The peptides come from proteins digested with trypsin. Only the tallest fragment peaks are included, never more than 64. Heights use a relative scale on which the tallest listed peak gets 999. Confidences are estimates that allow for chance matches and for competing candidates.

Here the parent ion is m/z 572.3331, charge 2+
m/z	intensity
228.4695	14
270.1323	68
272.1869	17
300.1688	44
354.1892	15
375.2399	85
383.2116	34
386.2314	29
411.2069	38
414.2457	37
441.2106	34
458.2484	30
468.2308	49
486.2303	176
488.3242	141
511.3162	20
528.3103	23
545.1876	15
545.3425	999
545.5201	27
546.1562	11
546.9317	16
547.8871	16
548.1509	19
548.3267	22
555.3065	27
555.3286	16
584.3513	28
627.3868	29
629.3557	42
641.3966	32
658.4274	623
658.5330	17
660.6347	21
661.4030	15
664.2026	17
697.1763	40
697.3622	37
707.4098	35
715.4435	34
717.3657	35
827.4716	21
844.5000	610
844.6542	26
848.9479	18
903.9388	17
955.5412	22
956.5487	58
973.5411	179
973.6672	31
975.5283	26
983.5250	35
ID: GLEWIGIISR
Estimated confidence: 0.99
Modifications: none
Monoisotopic mass: 1142.6448 Da
Share of listed intensity explained: 74%
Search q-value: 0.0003
Residues whose order the peaks leave open: G1-L2, I8-R10
Identified fragments: 375.24 is y3, 414.25 is y7-NH3²⁺, 468.23 is b4-H2O, 486.23 is b4, 488.32 is y4, 528.31 is y5-NH3, 545.34 is y5, 641.40 is y6-NH3, 658.43 is y6, 827.47 is y7-NH3, 844.50 is y7, 955.54 is y8-H2O, 973.54 is y8